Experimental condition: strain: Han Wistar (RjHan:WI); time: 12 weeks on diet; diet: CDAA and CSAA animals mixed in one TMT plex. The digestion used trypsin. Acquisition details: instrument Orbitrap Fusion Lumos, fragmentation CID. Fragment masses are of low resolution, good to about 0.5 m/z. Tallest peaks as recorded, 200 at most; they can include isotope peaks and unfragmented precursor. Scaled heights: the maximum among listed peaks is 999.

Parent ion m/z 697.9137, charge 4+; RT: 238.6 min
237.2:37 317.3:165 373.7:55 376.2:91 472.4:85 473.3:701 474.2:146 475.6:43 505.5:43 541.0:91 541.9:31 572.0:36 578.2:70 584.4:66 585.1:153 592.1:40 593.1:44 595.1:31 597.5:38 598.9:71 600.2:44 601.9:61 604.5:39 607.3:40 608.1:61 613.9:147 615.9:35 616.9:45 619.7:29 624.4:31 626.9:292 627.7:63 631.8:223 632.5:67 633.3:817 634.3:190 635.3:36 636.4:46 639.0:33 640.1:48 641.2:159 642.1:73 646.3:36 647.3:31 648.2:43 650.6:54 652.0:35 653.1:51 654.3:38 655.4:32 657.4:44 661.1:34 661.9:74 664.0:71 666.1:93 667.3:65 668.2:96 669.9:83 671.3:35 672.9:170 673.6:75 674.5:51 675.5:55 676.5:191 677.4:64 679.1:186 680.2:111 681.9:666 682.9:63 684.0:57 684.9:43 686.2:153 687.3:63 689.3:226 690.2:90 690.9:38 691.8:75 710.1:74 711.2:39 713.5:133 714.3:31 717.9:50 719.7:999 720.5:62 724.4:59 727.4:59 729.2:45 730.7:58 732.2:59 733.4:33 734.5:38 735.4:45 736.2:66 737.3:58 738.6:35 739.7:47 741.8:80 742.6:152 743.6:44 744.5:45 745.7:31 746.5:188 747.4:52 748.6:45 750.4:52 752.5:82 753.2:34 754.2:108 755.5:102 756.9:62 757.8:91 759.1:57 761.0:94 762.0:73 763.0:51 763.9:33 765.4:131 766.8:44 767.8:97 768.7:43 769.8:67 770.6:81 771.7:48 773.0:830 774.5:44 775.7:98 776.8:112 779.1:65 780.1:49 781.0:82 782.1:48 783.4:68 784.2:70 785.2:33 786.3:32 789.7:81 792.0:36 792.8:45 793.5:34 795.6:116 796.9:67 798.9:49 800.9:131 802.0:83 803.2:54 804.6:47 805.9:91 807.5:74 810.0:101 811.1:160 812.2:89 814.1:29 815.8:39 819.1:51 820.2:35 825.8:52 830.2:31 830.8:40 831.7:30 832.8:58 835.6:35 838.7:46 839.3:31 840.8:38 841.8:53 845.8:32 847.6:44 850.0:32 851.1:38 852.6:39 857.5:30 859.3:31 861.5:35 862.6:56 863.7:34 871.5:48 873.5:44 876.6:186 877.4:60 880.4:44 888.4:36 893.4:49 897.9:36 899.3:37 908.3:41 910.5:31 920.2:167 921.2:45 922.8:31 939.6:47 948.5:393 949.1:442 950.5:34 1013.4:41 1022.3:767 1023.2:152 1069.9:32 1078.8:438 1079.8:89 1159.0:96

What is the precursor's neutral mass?
Take the m/z, subtract 1.00728, multiply what remains by 4, and you get 2787.626 Da.

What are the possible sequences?
  (tmt)-VK(tmt)LPIIGVVENMSGFIC(cam)PK(tmt), 99%

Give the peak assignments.
317.3 y3++, 376.2 y1, 473.3 y2, 474.2 y2 13C, 633.3 y3, 634.3 y3 13C, 746.5 y4, 747.4 y4 13C, 754.2 b10++, 811.1 b11++, 920.2 b13++, 948.5 b14++, 950.5 y6, 1022.3 b15++, 1078.8 b16++, 1159.0 b17++

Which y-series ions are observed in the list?
y1, y2, y3, y4 and y6.

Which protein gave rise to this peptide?
Cytosolic Fe-S cluster assembly factor NUBP1 (Nubp1, Q5I0L4), residues 219 to 237.